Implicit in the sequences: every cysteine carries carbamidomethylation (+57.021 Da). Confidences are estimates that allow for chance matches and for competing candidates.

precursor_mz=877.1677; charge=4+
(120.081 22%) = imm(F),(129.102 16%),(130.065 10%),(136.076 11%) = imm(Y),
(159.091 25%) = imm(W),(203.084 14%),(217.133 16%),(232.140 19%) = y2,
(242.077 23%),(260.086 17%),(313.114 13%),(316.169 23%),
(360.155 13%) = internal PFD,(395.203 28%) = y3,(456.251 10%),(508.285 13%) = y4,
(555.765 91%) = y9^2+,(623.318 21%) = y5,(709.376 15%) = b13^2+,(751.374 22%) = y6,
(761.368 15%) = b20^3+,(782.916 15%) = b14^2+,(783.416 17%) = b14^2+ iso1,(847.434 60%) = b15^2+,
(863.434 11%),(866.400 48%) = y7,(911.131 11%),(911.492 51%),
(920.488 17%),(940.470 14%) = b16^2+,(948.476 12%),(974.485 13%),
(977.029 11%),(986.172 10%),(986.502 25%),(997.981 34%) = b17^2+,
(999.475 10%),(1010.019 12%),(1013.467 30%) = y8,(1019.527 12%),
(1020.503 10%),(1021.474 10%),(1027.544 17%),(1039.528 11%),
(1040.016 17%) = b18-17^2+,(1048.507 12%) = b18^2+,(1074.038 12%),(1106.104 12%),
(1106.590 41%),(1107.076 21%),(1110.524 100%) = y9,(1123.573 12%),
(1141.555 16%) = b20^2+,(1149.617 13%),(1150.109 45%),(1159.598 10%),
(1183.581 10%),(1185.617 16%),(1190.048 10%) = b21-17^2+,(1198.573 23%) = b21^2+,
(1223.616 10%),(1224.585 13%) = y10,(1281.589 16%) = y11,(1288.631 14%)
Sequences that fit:
  KDLYLASVFHATAFEWDTEGNPFDQDIYGR	99%
PTMs: none
Precursor mass error: +4.4 ppm
Bonds covered: 16 of 29
Source protein: Serpin H1 (Serpinh1, P19324)
Residues: 343-372
Protein's organism: Mus musculus
Measured neutral mass: 3504.642 Da
Order taken from the database: K1-A13, G29-R30

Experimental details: Organism(s): Mus musculus. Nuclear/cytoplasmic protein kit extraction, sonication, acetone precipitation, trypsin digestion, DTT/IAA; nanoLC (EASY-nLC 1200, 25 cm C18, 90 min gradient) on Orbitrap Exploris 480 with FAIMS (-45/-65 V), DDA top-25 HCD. Proteins were digested with trypsin. Mass spectrometer: Orbitrap Exploris 480. Fragmentation method: HCD.